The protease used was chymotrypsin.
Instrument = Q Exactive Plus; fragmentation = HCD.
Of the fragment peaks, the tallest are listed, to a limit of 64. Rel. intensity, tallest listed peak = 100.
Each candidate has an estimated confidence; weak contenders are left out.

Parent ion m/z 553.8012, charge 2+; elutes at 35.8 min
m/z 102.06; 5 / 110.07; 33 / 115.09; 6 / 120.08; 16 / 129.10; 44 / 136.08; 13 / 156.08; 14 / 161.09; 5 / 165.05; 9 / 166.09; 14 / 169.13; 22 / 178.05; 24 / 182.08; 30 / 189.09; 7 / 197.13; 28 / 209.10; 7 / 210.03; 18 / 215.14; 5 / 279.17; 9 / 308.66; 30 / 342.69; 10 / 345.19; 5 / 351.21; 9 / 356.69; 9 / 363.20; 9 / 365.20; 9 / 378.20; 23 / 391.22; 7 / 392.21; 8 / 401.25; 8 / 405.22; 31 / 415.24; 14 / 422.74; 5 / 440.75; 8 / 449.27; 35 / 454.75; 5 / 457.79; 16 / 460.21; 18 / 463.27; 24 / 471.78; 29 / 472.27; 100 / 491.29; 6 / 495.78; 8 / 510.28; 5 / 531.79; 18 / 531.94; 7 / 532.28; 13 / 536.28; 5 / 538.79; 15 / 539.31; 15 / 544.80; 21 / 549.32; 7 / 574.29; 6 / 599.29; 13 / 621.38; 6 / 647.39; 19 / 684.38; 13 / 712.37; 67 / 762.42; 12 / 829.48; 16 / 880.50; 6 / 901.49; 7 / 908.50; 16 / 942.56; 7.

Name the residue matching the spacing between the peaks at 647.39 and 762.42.
Between the peaks lies a gap of 115.03, matching aspartate (D), for which the residue mass is 115.03.

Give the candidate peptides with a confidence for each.
STRDRIPVY, secure

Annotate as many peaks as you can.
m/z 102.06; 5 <?> / 110.07; 33 <?> / 115.09; 6 <?> / 120.08; 16 <?> / 129.10; 44 <?> / 136.08; 13 <imm(Y)> / 156.08; 14 <?> / 161.09; 5 <a2> / 165.05; 9 <?> / 166.09; 14 <?> / 169.13; 22 <?> / 178.05; 24 <?> / 182.08; 30 <y1> / 189.09; 7 <b2> / 197.13; 28 <?> / 209.10; 7 <?> / 210.03; 18 <?> / 215.14; 5 <?> / 279.17; 9 <?> / 308.66; 30 <b5^2+> / 342.69; 10 <?> / 345.19; 5 <b3> / 351.21; 9 <?> / 356.69; 9 <b6-NH3^2+> / 363.20; 9 <?> / 365.20; 9 <b6^2+> / 378.20; 23 <y3> / 391.22; 7 <?> / 392.21; 8 <?> / 401.25; 8 <?> / 405.22; 31 <b7-NH3^2+> / 415.24; 14 <?> / 422.74; 5 <?> / 440.75; 8 <?> / 449.27; 35 <?> / 454.75; 5 <b8-NH3^2+> / 457.79; 16 <?> / 460.21; 18 <b4> / 463.27; 24 <b8^2+> / 471.78; 29 <?> / 472.27; 100 <?> / 491.29; 6 <y4> / 495.78; 8 <?> / 510.28; 5 <y8^2+> / 531.79; 18 <?> / 531.94; 7 <?> / 532.28; 13 <?> / 536.28; 5 <?> / 538.79; 15 <?> / 539.31; 15 <?> / 544.80; 21 <prec-H2O^2+> / 549.32; 7 <?> / 574.29; 6 <?> / 599.29; 13 <b5-NH3> / 621.38; 6 <?> / 647.39; 19 <y5> / 684.38; 13 <?> / 712.37; 67 <b6-NH3> / 762.42; 12 <y6> / 829.48; 16 <?> / 880.50; 6 <?> / 901.49; 7 <y7-NH3> / 908.50; 16 <b8-NH3> / 942.56; 7 <?>.